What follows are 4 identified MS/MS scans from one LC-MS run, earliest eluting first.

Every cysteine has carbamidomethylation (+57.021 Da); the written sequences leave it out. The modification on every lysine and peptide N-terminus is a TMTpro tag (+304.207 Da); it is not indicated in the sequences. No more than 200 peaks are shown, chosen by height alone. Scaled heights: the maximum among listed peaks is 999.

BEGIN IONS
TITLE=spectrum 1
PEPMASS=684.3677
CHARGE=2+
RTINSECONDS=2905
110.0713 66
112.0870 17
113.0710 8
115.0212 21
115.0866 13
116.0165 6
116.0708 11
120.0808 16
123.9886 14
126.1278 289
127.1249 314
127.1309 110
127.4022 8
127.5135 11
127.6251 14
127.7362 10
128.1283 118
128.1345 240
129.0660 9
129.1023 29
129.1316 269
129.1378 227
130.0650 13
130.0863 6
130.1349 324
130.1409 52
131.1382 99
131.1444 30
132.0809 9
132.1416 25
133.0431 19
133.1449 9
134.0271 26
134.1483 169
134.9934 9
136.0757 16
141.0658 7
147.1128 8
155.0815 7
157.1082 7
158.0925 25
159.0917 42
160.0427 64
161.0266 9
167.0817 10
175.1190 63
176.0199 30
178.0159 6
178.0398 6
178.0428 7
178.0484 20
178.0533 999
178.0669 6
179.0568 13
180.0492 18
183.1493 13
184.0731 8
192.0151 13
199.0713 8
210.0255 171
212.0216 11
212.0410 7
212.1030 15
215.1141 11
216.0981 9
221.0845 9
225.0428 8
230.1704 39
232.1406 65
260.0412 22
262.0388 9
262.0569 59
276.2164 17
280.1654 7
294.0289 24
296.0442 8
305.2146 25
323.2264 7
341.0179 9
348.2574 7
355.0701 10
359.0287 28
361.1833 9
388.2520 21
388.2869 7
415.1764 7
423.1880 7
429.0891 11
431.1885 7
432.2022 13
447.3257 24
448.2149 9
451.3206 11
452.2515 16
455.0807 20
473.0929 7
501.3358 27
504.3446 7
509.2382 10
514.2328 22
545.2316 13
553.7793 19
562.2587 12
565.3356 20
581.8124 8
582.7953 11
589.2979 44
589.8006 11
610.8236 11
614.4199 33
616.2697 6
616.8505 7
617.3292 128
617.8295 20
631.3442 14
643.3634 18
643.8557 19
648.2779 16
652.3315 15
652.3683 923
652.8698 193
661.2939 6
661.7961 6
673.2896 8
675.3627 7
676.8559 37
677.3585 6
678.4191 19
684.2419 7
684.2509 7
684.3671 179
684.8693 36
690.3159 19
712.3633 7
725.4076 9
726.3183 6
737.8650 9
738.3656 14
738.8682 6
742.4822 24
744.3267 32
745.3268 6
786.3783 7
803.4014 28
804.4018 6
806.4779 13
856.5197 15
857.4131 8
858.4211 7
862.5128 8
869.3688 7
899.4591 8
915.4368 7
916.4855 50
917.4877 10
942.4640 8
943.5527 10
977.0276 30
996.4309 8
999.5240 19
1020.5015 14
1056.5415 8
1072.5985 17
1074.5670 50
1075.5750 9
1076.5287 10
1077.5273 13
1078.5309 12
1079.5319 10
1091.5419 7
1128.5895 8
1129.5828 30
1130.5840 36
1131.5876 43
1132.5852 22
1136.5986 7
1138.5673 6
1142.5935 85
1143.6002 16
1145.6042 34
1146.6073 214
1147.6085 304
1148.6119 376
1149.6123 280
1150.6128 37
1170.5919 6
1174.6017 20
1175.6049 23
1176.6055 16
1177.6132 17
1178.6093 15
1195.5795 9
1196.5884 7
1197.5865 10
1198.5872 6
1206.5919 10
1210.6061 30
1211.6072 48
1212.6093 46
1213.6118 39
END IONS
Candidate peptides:
1) M[+15.9949]LLQNSEGR, good, 90%
Bond coverage: 8 of 8; Protein's organism: Mus musculus; Measured neutral mass: 1366.721 Da
Identified fragments:
m/z 175.1190: y1
m/z 232.1406: y2
m/z 361.1833: y3
m/z 448.2149: y4
m/z 562.2587: y5
m/z 690.3159: y6
m/z 803.4014: y7
m/z 916.4855: y8
m/z 452.2515: b1
m/z 565.3356: b2
m/z 678.4191: b3
m/z 806.4779: b4
m/z 1136.5986: b7
m/z 157.1082: y1-H2O
m/z 158.0925: y1-NH3
m/z 215.1141: y2-NH3
m/z 431.1885: y4-NH3
m/z 216.0981: y4-NH3++
m/z 545.2316: y5-NH3
m/z 673.2896: y6-NH3
m/z 786.3783: y7-NH3
m/z 899.4591: y8-NH3
m/z 501.3358: b2-CH4SO
m/z 614.4199: b3-CH4SO
m/z 742.4822: b4-CH4SO
m/z 856.5197: b5-CH4SO
m/z 943.5527: b6-CH4SO
m/z 1072.5985: b7-CH4SO
m/z 1175.6049: b8-H2O
m/z 652.3683: prec-CH4SO++
m/z 675.3627: prec-H2O++
m/z 684.3671: prec++
m/z 112.0870: imm. R-NH3
m/z 305.2146: cleaved tag
m/z 126.1278: tag reporter
m/z 127.1249: tag reporter
m/z 127.1309: tag reporter
m/z 128.1283: tag reporter
m/z 128.1345: tag reporter
m/z 129.1316: tag reporter
m/z 129.1378: tag reporter
m/z 130.1349: tag reporter
m/z 130.1409: tag reporter
m/z 131.1382: tag reporter
m/z 131.1444: tag reporter
m/z 132.1416: tag reporter
m/z 133.1449: tag reporter
m/z 134.1483: tag reporter
m/z 652.8698: prec-CH4SO++ isotope
m/z 684.8693: prec++ isotope
m/z 804.4018: y7 isotope
m/z 917.4877: y8 isotope
m/z 1176.6055: b8-H2O isotope
m/z 1177.6132: b8-H2O 2nd isotope
m/z 1178.6093: b8-H2O 3rd isotope

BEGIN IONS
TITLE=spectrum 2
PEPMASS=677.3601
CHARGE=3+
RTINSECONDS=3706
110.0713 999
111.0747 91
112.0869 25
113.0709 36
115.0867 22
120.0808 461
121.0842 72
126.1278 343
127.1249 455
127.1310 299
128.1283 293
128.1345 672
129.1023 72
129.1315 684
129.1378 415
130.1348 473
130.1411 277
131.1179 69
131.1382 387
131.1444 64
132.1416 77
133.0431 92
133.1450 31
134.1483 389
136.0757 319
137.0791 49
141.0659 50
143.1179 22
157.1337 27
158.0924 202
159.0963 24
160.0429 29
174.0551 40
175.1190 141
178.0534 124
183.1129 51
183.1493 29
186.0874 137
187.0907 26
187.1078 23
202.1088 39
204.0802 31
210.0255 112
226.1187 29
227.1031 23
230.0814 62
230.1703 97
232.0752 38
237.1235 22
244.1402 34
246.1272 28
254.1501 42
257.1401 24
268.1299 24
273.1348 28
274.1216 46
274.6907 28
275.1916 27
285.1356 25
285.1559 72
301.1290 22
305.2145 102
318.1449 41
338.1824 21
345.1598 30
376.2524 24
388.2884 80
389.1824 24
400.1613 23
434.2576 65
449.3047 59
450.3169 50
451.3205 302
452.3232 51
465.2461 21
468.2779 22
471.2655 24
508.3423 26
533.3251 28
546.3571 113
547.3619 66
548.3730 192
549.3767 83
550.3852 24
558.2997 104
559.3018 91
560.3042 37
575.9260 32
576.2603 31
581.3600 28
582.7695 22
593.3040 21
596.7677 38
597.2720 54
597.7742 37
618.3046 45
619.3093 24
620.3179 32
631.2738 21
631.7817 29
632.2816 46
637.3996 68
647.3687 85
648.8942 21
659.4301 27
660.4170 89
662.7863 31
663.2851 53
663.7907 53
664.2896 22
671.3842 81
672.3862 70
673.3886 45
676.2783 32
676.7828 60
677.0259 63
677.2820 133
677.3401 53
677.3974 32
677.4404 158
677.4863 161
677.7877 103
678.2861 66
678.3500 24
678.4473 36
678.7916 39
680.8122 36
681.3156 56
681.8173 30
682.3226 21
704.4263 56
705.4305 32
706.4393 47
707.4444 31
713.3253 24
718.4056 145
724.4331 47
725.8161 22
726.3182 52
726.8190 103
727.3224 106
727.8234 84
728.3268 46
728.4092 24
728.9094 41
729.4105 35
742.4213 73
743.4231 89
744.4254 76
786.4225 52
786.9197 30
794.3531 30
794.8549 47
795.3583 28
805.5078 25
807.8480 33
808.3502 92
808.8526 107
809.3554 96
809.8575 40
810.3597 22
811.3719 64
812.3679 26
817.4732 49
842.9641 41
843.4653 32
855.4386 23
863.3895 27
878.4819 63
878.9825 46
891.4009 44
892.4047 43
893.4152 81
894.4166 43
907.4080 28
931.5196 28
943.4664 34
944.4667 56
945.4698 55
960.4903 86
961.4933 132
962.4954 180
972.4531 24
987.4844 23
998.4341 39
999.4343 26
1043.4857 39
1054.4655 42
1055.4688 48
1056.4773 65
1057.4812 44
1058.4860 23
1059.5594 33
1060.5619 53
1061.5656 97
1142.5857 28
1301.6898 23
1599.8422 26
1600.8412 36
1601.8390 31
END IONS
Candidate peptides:
1) EVNAVNCNTSWK, good, 90%
Bond coverage: 9 of 11; Protein's organism: Mus musculus; Measured neutral mass: 2029.058 Da
Identified fragments:
m/z 451.3205: y1
m/z 637.3996: y2
m/z 724.4331: y3
m/z 434.2576: b1
m/z 533.3251: b2
m/z 647.3687: b3
m/z 718.4056: b4
m/z 817.4732: b5
m/z 931.5196: b6
m/z 133.0431: imm. C(cam)
m/z 305.2145: cleaved tag
m/z 126.1278: tag reporter
m/z 127.1249: tag reporter
m/z 127.1310: tag reporter
m/z 128.1283: tag reporter
m/z 128.1345: tag reporter
m/z 129.1315: tag reporter
m/z 129.1378: tag reporter
m/z 130.1348: tag reporter
m/z 130.1411: tag reporter
m/z 131.1382: tag reporter
m/z 131.1444: tag reporter
m/z 132.1416: tag reporter
m/z 133.1450: tag reporter
m/z 134.1483: tag reporter
m/z 452.3232: y1 isotope
Probable co-eluting peptide: AEDSGEYHCVYHFVSAPK, 4+, precursor 676.84. Ions: y2 548.3730, b3 620.3179, y4 706.4393, y5 805.5078, b6 893.4152, b7 1056.4773

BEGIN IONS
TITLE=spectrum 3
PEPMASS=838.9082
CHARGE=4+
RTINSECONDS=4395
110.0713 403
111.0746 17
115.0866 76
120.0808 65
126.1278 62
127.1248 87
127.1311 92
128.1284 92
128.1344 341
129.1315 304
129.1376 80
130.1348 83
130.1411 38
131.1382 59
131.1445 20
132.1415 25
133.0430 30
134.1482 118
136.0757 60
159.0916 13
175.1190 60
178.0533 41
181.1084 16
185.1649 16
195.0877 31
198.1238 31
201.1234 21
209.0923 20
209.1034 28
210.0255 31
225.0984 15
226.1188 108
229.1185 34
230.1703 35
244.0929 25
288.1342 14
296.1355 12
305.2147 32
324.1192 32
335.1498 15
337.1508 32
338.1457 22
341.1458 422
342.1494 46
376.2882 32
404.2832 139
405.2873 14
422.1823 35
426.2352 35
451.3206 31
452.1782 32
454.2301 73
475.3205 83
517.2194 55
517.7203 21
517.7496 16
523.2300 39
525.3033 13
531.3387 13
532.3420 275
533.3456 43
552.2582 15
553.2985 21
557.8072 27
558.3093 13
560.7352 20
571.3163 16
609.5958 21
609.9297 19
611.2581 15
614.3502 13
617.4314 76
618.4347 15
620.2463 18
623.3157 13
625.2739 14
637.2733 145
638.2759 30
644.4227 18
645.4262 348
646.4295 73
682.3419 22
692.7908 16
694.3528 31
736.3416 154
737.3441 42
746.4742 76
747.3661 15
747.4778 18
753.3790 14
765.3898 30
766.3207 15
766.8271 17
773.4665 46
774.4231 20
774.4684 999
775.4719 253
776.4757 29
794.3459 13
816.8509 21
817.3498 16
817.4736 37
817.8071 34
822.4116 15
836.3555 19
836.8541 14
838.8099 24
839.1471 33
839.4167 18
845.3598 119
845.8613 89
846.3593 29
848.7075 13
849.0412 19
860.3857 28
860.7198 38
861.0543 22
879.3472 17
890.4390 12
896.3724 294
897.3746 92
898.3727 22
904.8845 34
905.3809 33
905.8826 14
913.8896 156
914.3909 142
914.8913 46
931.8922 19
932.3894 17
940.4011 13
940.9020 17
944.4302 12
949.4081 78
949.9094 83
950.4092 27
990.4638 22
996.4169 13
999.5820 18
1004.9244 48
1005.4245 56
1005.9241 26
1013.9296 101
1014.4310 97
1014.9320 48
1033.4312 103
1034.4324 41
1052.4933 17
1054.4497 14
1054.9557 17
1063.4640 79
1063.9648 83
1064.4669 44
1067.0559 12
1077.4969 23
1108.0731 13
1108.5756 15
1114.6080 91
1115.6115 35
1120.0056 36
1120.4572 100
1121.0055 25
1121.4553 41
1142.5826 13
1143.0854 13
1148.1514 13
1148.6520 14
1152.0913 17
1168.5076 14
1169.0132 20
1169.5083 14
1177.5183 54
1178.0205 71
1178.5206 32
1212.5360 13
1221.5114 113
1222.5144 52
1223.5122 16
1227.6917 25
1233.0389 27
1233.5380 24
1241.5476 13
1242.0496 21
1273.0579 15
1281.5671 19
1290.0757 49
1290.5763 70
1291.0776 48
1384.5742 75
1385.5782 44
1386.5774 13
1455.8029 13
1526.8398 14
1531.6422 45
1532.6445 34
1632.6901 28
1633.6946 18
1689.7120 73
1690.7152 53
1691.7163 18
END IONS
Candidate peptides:
1) VAGLEPQDLVEAHGTFYTSHCVNTSCR, firm, 99%
Bond coverage: 26 of 26; Protein's organism: Mus musculus; Measured neutral mass: 3351.604 Da
Identified fragments:
m/z 175.1190: y1
m/z 335.1498: y2
m/z 422.1823: y3
m/z 523.2300: y4
m/z 637.2733: y5
m/z 736.3416: y6
m/z 896.3724: y7
m/z 1033.4312: y8
m/z 517.2194: y8++
m/z 1120.4572: y9
m/z 560.7352: y9++
m/z 1221.5114: y10
m/z 611.2581: y10++
m/z 1384.5742: y11
m/z 692.7908: y11++
m/z 1531.6422: y12
m/z 766.3207: y12++
m/z 1632.6901: y13
m/z 816.8509: y13++
m/z 1689.7120: y14
m/z 845.3598: y14++
m/z 913.8896: y15++
m/z 609.5958: y15+++
m/z 949.4081: y16++
m/z 1013.9296: y17++
m/z 1063.4640: y18++
m/z 1120.0056: y19++
m/z 1177.5183: y20++
m/z 1241.5476: y21++
m/z 1290.0757: y22++
m/z 860.3857: y22+++
m/z 404.2832: b1
m/z 475.3205: b2
m/z 532.3420: b3
m/z 645.4262: b4
m/z 774.4684: b5
m/z 999.5820: b7
m/z 1114.6080: b8
m/z 1227.6917: b9
m/z 1455.8029: b11
m/z 1526.8398: b12
m/z 620.2463: y5-NH3
m/z 879.3472: y7-NH3
m/z 836.3555: y14-H2O++
m/z 904.8845: y15-H2O++
m/z 940.4011: y16-H2O++
m/z 940.9020: y16-NH3++
m/z 1004.9244: y17-H2O++
m/z 1054.4497: y18-H2O++
m/z 1168.5076: y20-H2O++
m/z 1233.0389: y21-NH3++
m/z 1281.5671: y22-NH3++
m/z 1108.0731: b18-H2O++
m/z 376.2882: a1
m/z 617.4314: a4
m/z 746.4742: a5
m/z 181.1084: int AH-CO
m/z 195.0877: int HG
m/z 198.1238: int PQ-CO
m/z 201.1234: int DL-CO
m/z 209.1034: int AH
m/z 225.0984: int SH
m/z 226.1188: int PQ
m/z 229.1185: int DL
m/z 244.0929: int QD
m/z 296.1355: int HGT
m/z 338.1457: int EAH
m/z 341.1458: int PQD
m/z 454.2301: int PQDL
m/z 553.2985: int PQDLV
m/z 682.3419: int PQDLVE
m/z 110.0713: imm. H
m/z 120.0808: imm. F
m/z 133.0430: imm. C(cam)
m/z 136.0757: imm. Y
m/z 305.2147: cleaved tag
m/z 126.1278: tag reporter
m/z 127.1248: tag reporter
m/z 127.1311: tag reporter
m/z 128.1284: tag reporter
m/z 128.1344: tag reporter
m/z 129.1315: tag reporter
m/z 129.1376: tag reporter
m/z 130.1348: tag reporter
m/z 130.1411: tag reporter
m/z 131.1382: tag reporter
m/z 131.1445: tag reporter
m/z 132.1415: tag reporter
m/z 134.1482: tag reporter
m/z 111.0746: imm. H isotope
m/z 342.1494: int PQD isotope
m/z 405.2873: b1 isotope
m/z 517.7203: y8++ isotope
m/z 533.3456: b3 isotope
m/z 609.9297: y15+++ isotope
m/z 618.4347: a4 isotope
m/z 638.2759: y5 isotope
m/z 646.4295: b4 isotope
m/z 737.3441: y6 isotope
m/z 747.4778: a5 isotope
m/z 766.8271: y12++ isotope
m/z 775.4719: b5 isotope
m/z 776.4757: b5 2nd isotope
m/z 817.3498: y13++ isotope
m/z 836.8541: y14-H2O++ isotope
m/z 845.8613: y14++ isotope
m/z 846.3593: y14++ 2nd isotope
m/z 860.7198: y22+++ isotope
m/z 861.0543: y22+++ 2nd isotope
m/z 897.3746: y7 isotope
m/z 898.3727: y7 2nd isotope
m/z 905.3809: y15-H2O++ isotope
m/z 905.8826: y15-H2O++ 2nd isotope
m/z 914.3909: y15++ isotope
m/z 914.8913: y15++ 2nd isotope
m/z 949.9094: y16++ isotope
m/z 950.4092: y16++ 2nd isotope
m/z 1005.4245: y17-H2O++ isotope
m/z 1005.9241: y17-H2O++ 2nd isotope
m/z 1014.4310: y17++ isotope
m/z 1014.9320: y17++ 2nd isotope
m/z 1034.4324: y8 isotope
m/z 1054.9557: y18-H2O++ isotope
m/z 1063.9648: y18++ isotope
m/z 1064.4669: y18++ 2nd isotope
m/z 1108.5756: b18-H2O++ isotope
m/z 1115.6115: b8 isotope
m/z 1121.4553: y9 isotope
m/z 1169.0132: y20-H2O++ isotope
m/z 1169.5083: y20-H2O++ 2nd isotope
m/z 1178.0205: y20++ isotope
m/z 1178.5206: y20++ 2nd isotope
m/z 1222.5144: y10 isotope
m/z 1223.5122: y10 2nd isotope
m/z 1233.5380: y21-NH3++ isotope
m/z 1242.0496: y21++ isotope
m/z 1290.5763: y22++ isotope
m/z 1291.0776: y22++ 2nd isotope
m/z 1385.5782: y11 isotope
m/z 1386.5774: y11 2nd isotope
m/z 1532.6445: y12 isotope
m/z 1633.6946: y13 isotope
m/z 1690.7152: y14 isotope
m/z 1691.7163: y14 2nd isotope

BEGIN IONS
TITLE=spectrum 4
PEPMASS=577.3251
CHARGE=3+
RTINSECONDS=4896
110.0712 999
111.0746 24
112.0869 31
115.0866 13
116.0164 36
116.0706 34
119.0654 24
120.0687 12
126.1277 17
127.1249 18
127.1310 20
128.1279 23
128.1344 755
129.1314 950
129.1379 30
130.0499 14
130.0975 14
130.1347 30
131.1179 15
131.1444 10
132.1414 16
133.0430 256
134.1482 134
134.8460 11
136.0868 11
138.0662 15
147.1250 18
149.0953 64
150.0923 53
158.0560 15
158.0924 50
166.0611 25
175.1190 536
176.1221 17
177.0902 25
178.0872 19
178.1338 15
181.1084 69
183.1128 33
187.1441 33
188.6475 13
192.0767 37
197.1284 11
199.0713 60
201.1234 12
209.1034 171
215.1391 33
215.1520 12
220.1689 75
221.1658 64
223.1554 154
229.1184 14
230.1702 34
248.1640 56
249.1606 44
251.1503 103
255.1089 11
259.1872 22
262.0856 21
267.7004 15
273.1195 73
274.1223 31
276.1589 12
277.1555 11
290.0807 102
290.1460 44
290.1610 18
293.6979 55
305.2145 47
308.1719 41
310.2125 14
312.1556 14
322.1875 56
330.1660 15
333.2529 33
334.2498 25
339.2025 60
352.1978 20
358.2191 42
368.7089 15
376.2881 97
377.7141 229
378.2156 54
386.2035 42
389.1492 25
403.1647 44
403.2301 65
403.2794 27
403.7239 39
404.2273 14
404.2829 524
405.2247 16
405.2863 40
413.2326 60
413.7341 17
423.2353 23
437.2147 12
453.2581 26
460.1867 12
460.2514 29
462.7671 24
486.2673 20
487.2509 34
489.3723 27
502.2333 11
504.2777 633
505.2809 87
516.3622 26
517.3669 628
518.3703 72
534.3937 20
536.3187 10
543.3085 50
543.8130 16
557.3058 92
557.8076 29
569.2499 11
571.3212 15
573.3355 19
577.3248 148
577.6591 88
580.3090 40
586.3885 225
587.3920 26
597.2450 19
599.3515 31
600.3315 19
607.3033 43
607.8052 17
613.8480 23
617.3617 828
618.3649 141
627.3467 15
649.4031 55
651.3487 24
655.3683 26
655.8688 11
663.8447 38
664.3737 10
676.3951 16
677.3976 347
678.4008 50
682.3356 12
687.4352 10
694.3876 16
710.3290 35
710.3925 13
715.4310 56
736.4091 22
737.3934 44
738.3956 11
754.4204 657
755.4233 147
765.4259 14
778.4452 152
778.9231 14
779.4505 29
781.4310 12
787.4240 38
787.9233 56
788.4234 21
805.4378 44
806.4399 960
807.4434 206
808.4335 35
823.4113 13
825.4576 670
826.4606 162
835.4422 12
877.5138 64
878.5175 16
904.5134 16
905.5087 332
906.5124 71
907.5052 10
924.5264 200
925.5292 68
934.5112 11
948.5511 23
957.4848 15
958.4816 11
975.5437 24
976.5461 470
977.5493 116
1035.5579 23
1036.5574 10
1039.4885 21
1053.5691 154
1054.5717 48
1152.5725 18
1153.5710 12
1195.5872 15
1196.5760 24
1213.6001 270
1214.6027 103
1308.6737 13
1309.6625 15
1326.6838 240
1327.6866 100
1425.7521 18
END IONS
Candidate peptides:
1) VICEVAHITLDR, firm, 99%
Bond coverage: 11 of 11; Measured neutral mass: 1728.953 Da
Identified fragments:
m/z 175.1190: y1
m/z 290.1460: y2
m/z 403.2301: y3
m/z 504.2777: y4
m/z 617.3617: y5
m/z 754.4204: y6
m/z 377.7141: y6++
m/z 825.4576: y7
m/z 413.2326: y7++
m/z 924.5264: y8
m/z 462.7671: y8++
m/z 1053.5691: y9
m/z 1213.6001: y10
m/z 607.3033: y10++
m/z 1326.6838: y11
m/z 663.8447: y11++
m/z 404.2829: b1
m/z 517.3669: b2
m/z 677.3976: b3
m/z 806.4399: b4
m/z 905.5087: b5
m/z 976.5461: b6
m/z 557.3058: b7++
m/z 613.8480: b8++
m/z 664.3737: b9++
m/z 158.0924: y1-NH3
m/z 273.1195: y2-NH3
m/z 386.2035: y3-NH3
m/z 486.2673: y4-H2O
m/z 487.2509: y4-NH3
m/z 599.3515: y5-H2O
m/z 600.3315: y5-NH3
m/z 736.4091: y6-H2O
m/z 737.3934: y6-NH3
m/z 368.7089: y6-H2O++
m/z 808.4335: y7-NH3
m/z 1035.5579: y9-H2O
m/z 1195.5872: y10-H2O
m/z 1196.5760: y10-NH3
m/z 1308.6737: y11-H2O
m/z 1309.6625: y11-NH3
m/z 655.3683: b9-H2O++
m/z 376.2881: a1
m/z 489.3723: a2
m/z 649.4031: a3
m/z 778.4452: a4
m/z 877.5138: a5
m/z 948.5511: a6
m/z 571.3212: prec-H2O+++
m/z 577.3248: prec+++
m/z 181.1084: int AH-CO
m/z 187.1441: int IT-CO
m/z 197.1284: int IT-H2O
m/z 201.1234: int EV-CO
m/z 209.1034: int AH
m/z 215.1391: int IT
m/z 223.1554: int HI-CO
m/z 229.1184: int EV
m/z 251.1503: int HI
m/z 262.0856: int CE-CO
m/z 274.1223: int IC
m/z 290.0807: int CE
m/z 308.1719: int VAH
m/z 312.1556: int TLD-H2O
m/z 322.1875: int AHI
m/z 330.1660: int TLD
m/z 352.1978: int HIT
m/z 389.1492: int CEV
m/z 403.1647: int ICE
m/z 423.2353: int AHIT
m/z 437.2147: int EVAH
m/z 460.1867: int CEVA
m/z 502.2333: int ICEV
m/z 110.0712: imm. H
m/z 112.0869: imm. R-NH3
m/z 133.0430: imm. C(cam)
m/z 305.2145: cleaved tag
m/z 126.1277: tag reporter
m/z 127.1249: tag reporter
m/z 127.1310: tag reporter
m/z 128.1279: tag reporter
m/z 128.1344: tag reporter
m/z 129.1314: tag reporter
m/z 129.1379: tag reporter
m/z 130.1347: tag reporter
m/z 131.1444: tag reporter
m/z 132.1414: tag reporter
m/z 134.1482: tag reporter
m/z 111.0746: imm. H isotope
m/z 176.1221: y1 isotope
m/z 378.2156: y6++ isotope
m/z 405.2863: b1 isotope
m/z 413.7341: y7++ isotope
m/z 505.2809: y4 isotope
m/z 518.3703: b2 isotope
m/z 557.8076: b7++ isotope
m/z 577.6591: prec+++ isotope
m/z 607.8052: y10++ isotope
m/z 618.3649: y5 isotope
m/z 655.8688: b9-H2O++ isotope
m/z 678.4008: b3 isotope
m/z 738.3956: y6-NH3 isotope
m/z 755.4233: y6 isotope
m/z 779.4505: a4 isotope
m/z 807.4434: b4 isotope
m/z 826.4606: y7 isotope
m/z 878.5175: a5 isotope
m/z 906.5124: b5 isotope
m/z 925.5292: y8 isotope
m/z 977.5493: b6 isotope
m/z 1036.5574: y9-H2O isotope
m/z 1054.5717: y9 isotope
m/z 1214.6027: y10 isotope
m/z 1327.6866: y11 isotope

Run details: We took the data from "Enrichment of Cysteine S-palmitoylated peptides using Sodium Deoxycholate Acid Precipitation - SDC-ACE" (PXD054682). Organisms in this study: Acyrthosiphon pisum and Mus musculus. Sample details: material: tissue membrane protein fraction (pooled TMT mix of six tissues); tmt channels: kidney, heart, brain, liver, brown adipose tissue, white adipose tissue (2 replicates each), tissue mixture; extract: SDC-ACE enriched de-palmitoylated peptides; method: TMTpro labelling, high pH RP fractionation, Orbitrap Exploris 480, HCD; fraction: high pH fraction 05. Digestion of the proteins employed trypsin. Which fragmentation method? HCD.